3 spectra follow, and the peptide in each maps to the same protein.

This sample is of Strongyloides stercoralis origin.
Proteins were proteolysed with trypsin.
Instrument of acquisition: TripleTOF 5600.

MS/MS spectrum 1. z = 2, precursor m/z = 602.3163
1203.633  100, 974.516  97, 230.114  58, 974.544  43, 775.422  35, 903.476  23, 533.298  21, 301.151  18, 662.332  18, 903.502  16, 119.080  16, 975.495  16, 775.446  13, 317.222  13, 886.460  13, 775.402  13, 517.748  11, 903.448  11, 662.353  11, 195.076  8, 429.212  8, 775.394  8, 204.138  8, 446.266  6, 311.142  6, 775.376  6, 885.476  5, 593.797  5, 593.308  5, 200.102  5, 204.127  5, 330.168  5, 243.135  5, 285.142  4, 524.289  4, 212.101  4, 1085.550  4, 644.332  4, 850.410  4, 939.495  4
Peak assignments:
204.138	y2
317.222	y3
446.266	y4
533.298	y5
662.332	y6
775.422	y7
903.476	y8
974.516	y9
230.114	b2
301.151	b3
429.212	b4
644.332	y6-H2O
885.476	y8-H2O
886.460	y8-NH3
1085.550	y10-NH3
212.101	b2-H2O
524.289	b5-H2O
593.308	parent-H2O 2+
593.797	parent-NH3 2+
1203.633	parent
200.102	int QA
243.135	int LE
330.168	int LES
Candidate peptides:
1. TQAQLESELGK | secure, 99%

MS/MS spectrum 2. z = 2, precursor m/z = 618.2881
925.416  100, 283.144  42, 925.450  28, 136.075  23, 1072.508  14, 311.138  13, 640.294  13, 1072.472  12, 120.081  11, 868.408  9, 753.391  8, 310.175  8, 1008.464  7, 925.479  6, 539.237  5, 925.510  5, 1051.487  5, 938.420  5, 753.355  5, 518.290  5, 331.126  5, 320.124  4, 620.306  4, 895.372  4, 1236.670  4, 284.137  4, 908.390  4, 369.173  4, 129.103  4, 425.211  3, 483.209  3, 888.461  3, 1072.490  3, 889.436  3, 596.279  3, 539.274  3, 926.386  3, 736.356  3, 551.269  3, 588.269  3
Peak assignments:
310.175	y2
425.211	y3
539.237	y4
640.294	y5
753.391	y6
868.408	y7
925.416	y8
1072.490	y9
311.138	b2
596.279	b5
926.386	b8
129.103	y1-H2O
736.356	y6-NH3
908.390	b8-H2O
283.144	a2
320.124	int FGD
331.126	int TND
120.081	imm(F)
136.075	imm(Y)
Candidate peptides:
1. YFGDLTNDYK | secure, 99%

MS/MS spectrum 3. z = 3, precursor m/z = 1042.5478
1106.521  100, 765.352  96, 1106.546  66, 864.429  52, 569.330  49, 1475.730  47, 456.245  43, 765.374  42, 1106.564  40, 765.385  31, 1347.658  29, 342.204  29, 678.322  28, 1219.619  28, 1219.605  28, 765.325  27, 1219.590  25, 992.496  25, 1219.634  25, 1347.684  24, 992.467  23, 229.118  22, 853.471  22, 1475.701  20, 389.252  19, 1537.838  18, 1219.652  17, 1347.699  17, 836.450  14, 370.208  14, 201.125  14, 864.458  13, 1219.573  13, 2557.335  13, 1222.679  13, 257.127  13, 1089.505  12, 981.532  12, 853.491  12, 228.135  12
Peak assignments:
389.252	y3
678.322	y5
765.352	y6
864.429	y7
992.496	y8
1106.521	y9
1219.605	y10
1347.658	y11
1475.730	y12
2557.335	y22
229.118	b2
342.204	b3
456.245	b4
569.330	b5
853.471	b8
981.532	b9
1222.679	b11
1537.838	b14
1089.505	y9-NH3
836.450	b8-NH3
201.125	a2
228.135	int LN
257.127	int QQ
370.208	int QQL
Candidate peptides:
1. DLLNIGQVQQLSDLIQQINQVSC[Carbamidomethyl]ETIR | secure, 99%

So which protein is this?
Mitochondrial processing peptidase beta subunit (A0A0K0DW66).

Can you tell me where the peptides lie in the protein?
TQAQLESELGK (92-102), YFGDLTNDYK (236-245), DLLNIGQVQQLSDLIQQINQVSCETIR (405-431).

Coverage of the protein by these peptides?
Coverage 10% (48/469 residues).